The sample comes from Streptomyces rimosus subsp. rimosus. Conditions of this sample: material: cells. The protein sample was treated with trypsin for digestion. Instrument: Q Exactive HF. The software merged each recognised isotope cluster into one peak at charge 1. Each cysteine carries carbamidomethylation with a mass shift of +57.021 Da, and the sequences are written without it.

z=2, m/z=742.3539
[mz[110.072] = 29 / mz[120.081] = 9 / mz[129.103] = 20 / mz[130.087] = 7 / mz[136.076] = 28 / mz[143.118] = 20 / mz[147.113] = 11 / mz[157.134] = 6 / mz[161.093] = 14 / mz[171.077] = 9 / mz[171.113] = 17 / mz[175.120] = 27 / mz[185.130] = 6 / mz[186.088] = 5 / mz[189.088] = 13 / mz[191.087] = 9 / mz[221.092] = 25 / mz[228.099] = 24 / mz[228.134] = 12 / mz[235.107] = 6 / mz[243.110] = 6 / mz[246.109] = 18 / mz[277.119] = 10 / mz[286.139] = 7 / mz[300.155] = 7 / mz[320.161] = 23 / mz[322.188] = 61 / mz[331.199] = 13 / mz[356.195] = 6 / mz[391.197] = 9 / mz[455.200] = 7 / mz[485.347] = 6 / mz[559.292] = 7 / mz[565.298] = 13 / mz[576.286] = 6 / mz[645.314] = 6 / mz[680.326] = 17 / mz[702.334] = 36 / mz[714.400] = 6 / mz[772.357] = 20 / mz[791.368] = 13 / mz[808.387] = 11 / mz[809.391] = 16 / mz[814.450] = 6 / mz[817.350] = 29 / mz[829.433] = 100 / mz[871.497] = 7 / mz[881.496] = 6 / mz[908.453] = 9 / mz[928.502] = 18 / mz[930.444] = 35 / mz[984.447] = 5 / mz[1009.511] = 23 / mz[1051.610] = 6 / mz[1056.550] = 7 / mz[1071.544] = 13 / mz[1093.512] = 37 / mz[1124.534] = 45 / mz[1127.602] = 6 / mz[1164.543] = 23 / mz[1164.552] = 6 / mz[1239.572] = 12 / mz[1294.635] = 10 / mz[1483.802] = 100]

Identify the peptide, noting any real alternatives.
YGVAYLDGHADFR
Assignment confidence: 0.99

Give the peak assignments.
322.19: y2+
1093.51: y9+
702.33: y6+
930.44: y8+
110.07: imm(H)
136.08: imm(Y)
175.12: y1+
221.09: b2+
1164.54: y10+
320.16: b3+
228.13: int. GVA
120.08: imm(F)
391.20: b4+
286.14: int. LDG
645.31: y5+